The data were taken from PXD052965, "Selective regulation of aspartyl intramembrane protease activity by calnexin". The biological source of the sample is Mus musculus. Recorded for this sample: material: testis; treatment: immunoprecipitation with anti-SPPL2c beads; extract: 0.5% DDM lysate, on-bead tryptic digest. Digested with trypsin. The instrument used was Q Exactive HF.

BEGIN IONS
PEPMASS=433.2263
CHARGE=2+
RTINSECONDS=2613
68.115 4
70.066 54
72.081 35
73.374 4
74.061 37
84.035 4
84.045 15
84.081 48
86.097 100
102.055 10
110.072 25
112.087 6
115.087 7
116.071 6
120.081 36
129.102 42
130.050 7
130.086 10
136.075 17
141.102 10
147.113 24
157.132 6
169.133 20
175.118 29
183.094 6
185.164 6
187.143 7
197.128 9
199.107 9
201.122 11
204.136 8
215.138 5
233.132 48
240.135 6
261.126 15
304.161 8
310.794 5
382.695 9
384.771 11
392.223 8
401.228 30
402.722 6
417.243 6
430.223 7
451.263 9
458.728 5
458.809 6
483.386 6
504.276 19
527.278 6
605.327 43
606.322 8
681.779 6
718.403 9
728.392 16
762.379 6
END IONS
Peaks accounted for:
m/z 175.118: y1 +R
m/z 304.161: y2 +E
m/z 417.243: y3 +L
m/z 504.276: y4 +S
m/z 605.327: y5 +T
m/z 718.403: y6 +L
m/z 261.126: b2 +M(+15.99)L
m/z 197.128: b2-CH4SO
m/z 233.132: a2
m/z 401.228: prec-CH4SO++
m/z 74.061: imm. T
m/z 84.045: imm. E-H2O
m/z 86.097: imm. L/I
m/z 102.055: imm. E
m/z 112.087: imm. R-NH3
m/z 606.322: y5 isotope
Best candidate: M(+15.99)LTSLER (very strong, 99%)
Elemental formula: C35H64N10O13S | Theoretical neutral mass: 864.4375 Da | Precursor mass error: +0.6 ppm | Protein: Sperm-associated antigen 16 protein (Spag16, Q8K450) | Position in protein: 236-242 | Protein's organism: Mus musculus | Order not fixed by the main ion series: none